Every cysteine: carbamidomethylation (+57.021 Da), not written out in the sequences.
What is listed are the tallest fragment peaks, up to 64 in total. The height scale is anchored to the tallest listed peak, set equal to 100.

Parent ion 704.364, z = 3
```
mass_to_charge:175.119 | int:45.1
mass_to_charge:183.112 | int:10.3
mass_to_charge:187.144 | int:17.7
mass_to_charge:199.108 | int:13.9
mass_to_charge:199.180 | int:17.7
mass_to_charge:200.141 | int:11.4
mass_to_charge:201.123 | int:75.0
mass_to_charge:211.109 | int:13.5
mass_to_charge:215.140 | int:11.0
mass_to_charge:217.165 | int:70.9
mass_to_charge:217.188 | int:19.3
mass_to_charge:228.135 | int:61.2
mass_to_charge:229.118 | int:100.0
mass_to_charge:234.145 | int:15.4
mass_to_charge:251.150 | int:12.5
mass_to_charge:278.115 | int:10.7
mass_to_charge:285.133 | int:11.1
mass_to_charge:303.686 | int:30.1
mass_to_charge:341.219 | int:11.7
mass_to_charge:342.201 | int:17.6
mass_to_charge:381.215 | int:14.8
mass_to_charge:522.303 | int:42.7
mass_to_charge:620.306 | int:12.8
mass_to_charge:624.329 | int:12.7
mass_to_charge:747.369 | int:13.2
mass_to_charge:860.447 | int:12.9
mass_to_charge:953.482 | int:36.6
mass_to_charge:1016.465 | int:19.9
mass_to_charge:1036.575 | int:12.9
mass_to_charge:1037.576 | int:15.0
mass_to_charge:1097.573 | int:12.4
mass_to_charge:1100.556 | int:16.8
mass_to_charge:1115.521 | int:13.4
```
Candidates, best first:
1. VELLGQSFHFLTDSGVFSK, fairly confident
Monoisotopic mass: 2110.0735 Da; Cleavages seen: 7 of 18; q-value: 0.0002; Protein match: Class I SAM-dependent methyltransferase (IGS65_002645, A0AAX1K3U2); Location: 21-39; Taxon: Streptococcus mutans; Measured neutral mass: 2110.070 Da; Order not fixed by the main ion series: V1-E2, L4-H9, L11-D13, S14-V16, S18-K19
Identified fragments: [(201.123, "a2"), (211.109, "b2-H2O"), (229.118, "b2"), (234.145, "y2"), (342.201, "b3"), (381.215, "y3"), (624.329, "y6"), (953.482, "y9"), (1100.556, "y10")]

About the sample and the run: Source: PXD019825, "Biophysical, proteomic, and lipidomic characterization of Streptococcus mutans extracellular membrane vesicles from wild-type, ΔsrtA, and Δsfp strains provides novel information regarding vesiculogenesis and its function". Sample source (organism): Streptococcus mutans serotype C. Conditions of this sample: material: cytoplasmic membrane; medium: Terleckyj defined medium; genotype: wild type. Proteolytic enzyme: trypsin. Mass spectrometer used: Q Exactive HF.